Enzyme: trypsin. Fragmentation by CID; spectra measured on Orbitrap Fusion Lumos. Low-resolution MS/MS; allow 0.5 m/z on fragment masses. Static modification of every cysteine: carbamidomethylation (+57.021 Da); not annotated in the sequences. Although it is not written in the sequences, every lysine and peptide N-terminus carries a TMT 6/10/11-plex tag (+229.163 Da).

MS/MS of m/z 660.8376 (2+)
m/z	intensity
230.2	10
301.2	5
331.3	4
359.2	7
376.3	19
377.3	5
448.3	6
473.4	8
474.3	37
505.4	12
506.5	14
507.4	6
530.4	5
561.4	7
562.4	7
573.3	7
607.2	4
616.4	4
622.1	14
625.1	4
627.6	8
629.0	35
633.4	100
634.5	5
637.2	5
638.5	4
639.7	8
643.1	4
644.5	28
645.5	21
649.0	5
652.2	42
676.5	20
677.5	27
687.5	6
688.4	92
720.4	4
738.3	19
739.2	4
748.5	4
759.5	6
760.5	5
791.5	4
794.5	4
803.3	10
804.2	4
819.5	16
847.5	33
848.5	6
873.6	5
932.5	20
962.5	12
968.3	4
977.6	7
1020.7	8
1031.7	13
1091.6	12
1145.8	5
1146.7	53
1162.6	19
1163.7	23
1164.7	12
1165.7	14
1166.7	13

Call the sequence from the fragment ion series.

The neutral mass is 1319.661 Da for the 2+ precursor at m/z 660.8376.

The y ions, taken from the C-terminus, build up from water plus a proton (19.018):
y(n) 633.4: +614.4 = a gap, not read here
y(n) 748.5: +115.1 = D
y(n) 847.5: +99.0 = V
y(n) 962.5: +115.0 = D
From the final y ion to the full peptide (MH+): 358.2 = E with the terminal +229.16

The b ladder begins at 1.007 (a proton) and is read from the N-terminus:
b1 359.2: +358.2 = E with the terminal +229.16
b2 474.3: +115.1 = D
b3 573.3: +99.0 = V
b4 688.4: +115.1 = D
b5 819.5: +131.1 = M
b6 932.5: +113.0 = L/I
b7 1031.7: +99.2 = V
b8 1146.7: +115.0 = D
Subtracting water and the last b ion from MH+: 156.0 = R

The peptide comes out as EDVDMLVDR, calculated mass 1319.659 Da. The steps do not tell L from I, so the letters chosen there are not shown by the ladders.

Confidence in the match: 99%
Ion assignments:
331.3  a1
359.2  b1
474.3  b2
573.3  b3
616.4  y5-17
633.4  y5
634.5  y5 iso1
652.2  parent-18^2
688.4  b4
748.5  y6
791.5  a5
819.5  b5
847.5  y7
848.5  y7 iso1
932.5  b6
962.5  y8
1031.7  b7
1146.7  b8